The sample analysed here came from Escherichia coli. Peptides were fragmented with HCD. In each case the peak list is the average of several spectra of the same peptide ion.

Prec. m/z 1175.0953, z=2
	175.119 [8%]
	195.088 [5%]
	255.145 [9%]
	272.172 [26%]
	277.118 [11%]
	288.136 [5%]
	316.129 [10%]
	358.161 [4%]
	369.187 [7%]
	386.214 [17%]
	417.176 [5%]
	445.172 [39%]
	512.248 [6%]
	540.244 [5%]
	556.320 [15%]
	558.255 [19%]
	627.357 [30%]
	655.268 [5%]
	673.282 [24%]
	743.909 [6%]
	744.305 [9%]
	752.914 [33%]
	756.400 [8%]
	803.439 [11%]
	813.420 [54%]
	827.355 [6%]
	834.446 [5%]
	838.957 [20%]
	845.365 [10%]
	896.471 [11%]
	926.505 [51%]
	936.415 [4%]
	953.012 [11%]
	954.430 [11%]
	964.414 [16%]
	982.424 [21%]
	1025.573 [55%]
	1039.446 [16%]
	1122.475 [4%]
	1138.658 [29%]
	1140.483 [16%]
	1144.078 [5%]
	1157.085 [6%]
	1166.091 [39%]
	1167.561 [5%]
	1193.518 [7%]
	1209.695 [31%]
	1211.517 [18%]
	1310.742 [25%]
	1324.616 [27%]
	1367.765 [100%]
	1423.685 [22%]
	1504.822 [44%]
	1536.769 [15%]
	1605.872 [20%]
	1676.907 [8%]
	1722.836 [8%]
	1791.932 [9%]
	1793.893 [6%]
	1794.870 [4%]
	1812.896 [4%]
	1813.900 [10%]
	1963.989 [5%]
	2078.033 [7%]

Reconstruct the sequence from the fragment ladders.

The precursor appears at m/z 1175.0953 with charge 2+; its neutral mass is 2348.176 Da.

In the y series, reading runs from the C-terminus and begins at water plus a proton (19.018):
y1 175.119: +156.101 = R
y2 272.172: +97.053 = P
y3 386.214: +114.042 = N
y5 556.320: +170.106 = a mass that would fit A + V, or G + L/I
y6 627.357: +71.037 = A
y7 756.400: +129.043 = E
y8 813.420: +57.020 = G
y9 926.505: +113.085 = L/I
y10 1025.573: +99.068 = V
y11 1138.658: +113.085 = L/I
y12 1209.695: +71.037 = A
y13 1310.742: +101.047 = T
y14 1367.765: +57.023 = G
y15 1504.822: +137.057 = H
y16 1605.872: +101.050 = T
y17 1676.907: +71.035 = A
y18 1791.932: +115.025 = D
From the final y ion to the full peptide (MH+): 557.25 = residues left unassigned

b series, read from the N-terminus, beginning at a proton (1.007):
b 316.129: +315.122 = a mass that would fit E + W
b 445.172: +129.043 = E
b 558.255: +113.083 = L/I
b 673.282: +115.027 = D
b 845.365: +172.083 = a mass that would fit A + T
b 982.424: +137.059 = H
b 1039.446: +57.022 = G
b 1324.616: +285.170 = residues left unassigned
b 1423.685: +99.069 = V
b 1536.769: +113.084 = L/I
b 1722.836: +186.067 = a mass that would fit W, or A + D, or E + G
b 1963.989: +241.153 = a mass that would fit L/I + Q
b 2078.033: +114.044 = N
The last b ion falls 253.14 short of MH+ minus water, which corresponds to a mass that would fit P + R

These steps get as far as {315.122}ELDATHGTALVLGEA{170.106}NPR, leaving the gaps open. Leu and Ile weigh the same, so both are written L.

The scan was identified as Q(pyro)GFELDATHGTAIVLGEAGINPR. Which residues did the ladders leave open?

Q(pyro)GF accounts for the 315.122 gap (calc. 315.122).
GI accounts for the 170.106 gap (calc. 170.106).
Peptide mass: 2348.176 Da (calculated).

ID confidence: secure, 99%
Identified fragments: 175.119 y1; 195.088 internal HG; 255.145 y2-NH3; 272.172 y2; 277.118 internal FE; 288.136 a3; 316.129 b3; 358.161 internal ELD; 369.187 y3-NH3; 386.214 y3; 417.176 a4; 445.172 b4; 540.244 b5-H2O; 556.320 y5; 558.255 b5; 627.357 y6; 655.268 b6-H2O; 673.282 b6; 743.909 y15-H2O^2; 752.914 y15^2; 756.400 y7; 803.439 y16^2; 813.420 y8; 827.355 b8-H2O; 838.957 y17^2; 845.365 b8; 896.471 y18^2; 926.505 y9; 953.012 y19^2; 954.430 a9; 964.414 b9-H2O; 982.424 b9; 1025.573 y10; 1039.446 b10; 1122.475 b11-H2O; 1138.658 y11; 1166.091 p-H2O^2; 1193.518 b12-H2O; 1209.695 y12; 1310.742 y13; 1324.616 b13; 1367.765 y14; 1423.685 b14; 1504.822 y15; 1536.769 b15; 1605.872 y16; 1676.907 y17; 1722.836 b17; 1791.932 y18; 1963.989 b20; 2078.033 b21